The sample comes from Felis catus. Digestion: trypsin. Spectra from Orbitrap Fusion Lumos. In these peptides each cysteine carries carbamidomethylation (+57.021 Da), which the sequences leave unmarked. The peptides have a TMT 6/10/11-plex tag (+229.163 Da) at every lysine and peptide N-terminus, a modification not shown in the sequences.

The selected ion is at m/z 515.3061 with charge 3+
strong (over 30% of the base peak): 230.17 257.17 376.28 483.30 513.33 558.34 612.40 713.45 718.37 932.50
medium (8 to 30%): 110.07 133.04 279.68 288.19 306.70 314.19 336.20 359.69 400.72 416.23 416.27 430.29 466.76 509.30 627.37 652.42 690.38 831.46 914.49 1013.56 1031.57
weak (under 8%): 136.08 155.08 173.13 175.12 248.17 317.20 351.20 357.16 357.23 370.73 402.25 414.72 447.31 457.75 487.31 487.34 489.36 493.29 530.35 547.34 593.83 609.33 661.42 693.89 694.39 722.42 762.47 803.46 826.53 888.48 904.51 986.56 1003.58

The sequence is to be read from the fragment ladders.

At charge 3+, a precursor m/z of 515.3061 gives a neutral mass of 1542.896 Da.

With water plus a proton (19.018) as the starting point, the y ladder from the C-terminus reads:
y1 376.28: +357.26 = K(+229.16)
y2 513.33: +137.05 = H
y3 612.40: +99.07 = V
y4 713.45: +101.05 = T
y5 826.53: +113.08 = L/I
y6 986.56: +160.03 = C(+57.02)
From the final y ion to the whole peptide (MH+): 557.34 = a gap, left open

b fragments, read from the N-terminus, starting with one proton (1.007):
b1 317.20: +316.19 = S with the terminal +229.16
b2 430.29: +113.09 = L/I
b3 558.34: +128.05 = Q
b4 718.37: +160.03 = C(+57.02)
b5 831.46: +113.09 = L/I
b6 932.50: +101.04 = T
b7 1031.57: +99.07 = V
MH+ less water exceeds the last b ion by 494.32, corresponding to a gap (could be H + K(+229.16), in either order)

With a calculated mass of 1542.896 Da, SIQCLTVHK is the matched peptide. Telling L from I takes more than these masses.

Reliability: 99%
Marked peaks: 110.07 = immonium H; 133.04 = immonium C(cam); 230.17 = cleaved tag; 257.17 = y(2)++; 306.70 = y(3)++; 317.20 = b(1); 357.23 = y(4)++; 376.28 = y(1); 430.29 = b(2); 509.30 = prec-H2O+++; 513.33 = y(2); 530.35 = a(3); 558.34 = b(3); 612.40 = y(3); 690.38 = a(4); 713.45 = y(4); 718.37 = b(4); 803.46 = a(5); 826.53 = y(5); 831.46 = b(5); 904.51 = a(6); 914.49 = b(6)-H2O; 932.50 = b(6); 986.56 = y(6); 1003.58 = a(7); 1013.56 = b(7)-H2O; 1031.57 = b(7)